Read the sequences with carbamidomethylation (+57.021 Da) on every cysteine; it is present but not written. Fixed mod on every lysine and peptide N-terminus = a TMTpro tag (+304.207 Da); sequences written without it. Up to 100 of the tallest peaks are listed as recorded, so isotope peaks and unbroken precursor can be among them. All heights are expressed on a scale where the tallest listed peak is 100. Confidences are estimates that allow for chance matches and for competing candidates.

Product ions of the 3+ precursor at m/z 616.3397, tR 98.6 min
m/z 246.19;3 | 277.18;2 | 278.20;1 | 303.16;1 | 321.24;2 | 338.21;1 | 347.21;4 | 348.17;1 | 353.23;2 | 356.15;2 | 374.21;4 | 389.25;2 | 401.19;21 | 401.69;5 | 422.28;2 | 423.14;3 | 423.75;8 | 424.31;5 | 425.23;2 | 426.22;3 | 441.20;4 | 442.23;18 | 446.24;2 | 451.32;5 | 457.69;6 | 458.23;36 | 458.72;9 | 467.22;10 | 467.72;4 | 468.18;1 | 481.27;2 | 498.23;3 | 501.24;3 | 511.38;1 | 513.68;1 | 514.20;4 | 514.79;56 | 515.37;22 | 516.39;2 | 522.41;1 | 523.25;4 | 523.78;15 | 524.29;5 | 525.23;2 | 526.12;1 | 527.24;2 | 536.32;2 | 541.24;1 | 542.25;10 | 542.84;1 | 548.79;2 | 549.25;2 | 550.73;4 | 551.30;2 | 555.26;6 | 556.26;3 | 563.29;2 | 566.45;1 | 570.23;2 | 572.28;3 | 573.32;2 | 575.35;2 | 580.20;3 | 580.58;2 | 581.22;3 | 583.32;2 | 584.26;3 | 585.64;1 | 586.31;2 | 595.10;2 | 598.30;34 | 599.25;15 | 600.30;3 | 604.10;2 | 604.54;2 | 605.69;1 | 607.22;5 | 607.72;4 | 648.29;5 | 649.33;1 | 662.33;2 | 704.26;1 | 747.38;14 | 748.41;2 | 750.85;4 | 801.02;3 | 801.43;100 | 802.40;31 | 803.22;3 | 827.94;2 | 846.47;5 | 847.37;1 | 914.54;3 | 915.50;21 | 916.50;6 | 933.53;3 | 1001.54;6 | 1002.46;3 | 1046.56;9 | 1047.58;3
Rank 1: N(deam)DLVVSLPEEVTAR
Est. probability: 95%
Lower-ranked matches: none close
Elemental formula: C74[13C]7H136N18[15N]2O28 | Precursor error: -1.9 ppm | Share of listed intensity explained: 52% | Bonds covered: 7 of 13 | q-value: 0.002 | Species: Homo sapiens
Ions assigned:
* 246.19 = y2
* 347.21 = y3
* 401.19 = y7(2+)
* 914.54 = y8
* 458.23 = y8(2+)
* 1001.54 = y9
* 501.24 = y9(2+)
* 648.29 = b3
* 747.38 = b4
* 846.47 = b5
* 423.75 = b5(2+)
* 933.53 = b6
* 467.22 = b6(2+)
* 1046.56 = b7
* 523.78 = b7(2+)
* 915.50 = b6-18
* 514.79 = b7-18(2+)
* 542.25 = y10-17(2+) or y10-18(2+)
* 801.43 = y7 or b12(2+)
* 649.33 = b3 M+1
* 748.41 = b4 M+1
* 847.37 = b5 M+1
* 1002.46 = y9 M+1
* 1047.58 = b7 M+1

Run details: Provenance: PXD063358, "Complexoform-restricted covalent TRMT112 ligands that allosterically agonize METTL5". The sample originates from Homo sapiens. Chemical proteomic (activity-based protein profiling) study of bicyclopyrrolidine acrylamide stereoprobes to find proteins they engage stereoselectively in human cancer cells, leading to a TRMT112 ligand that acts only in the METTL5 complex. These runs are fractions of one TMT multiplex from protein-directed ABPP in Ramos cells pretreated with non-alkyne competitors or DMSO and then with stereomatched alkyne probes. Sample conditions: strain: Ramos; material: cells; extract: streptavidin enrichment of probe-labelled proteins (protein-directed ABPP); method: TMT multiplex, MS3, Orbitrap; multiplexed conditions: DMSO or competitors FWG-1A, FWG-1B, FWG-2A, FWG-2B (50 µM, 3 h) followed by alkyne probes FWG-3A, FWG-3B, FWG-4A, FWG-4B (10 µM, 1 h); fraction: 04. The digesting enzyme was trypsin. Dissociation method: CID. Low-resolution MS/MS; allow 0.5 m/z on fragment masses.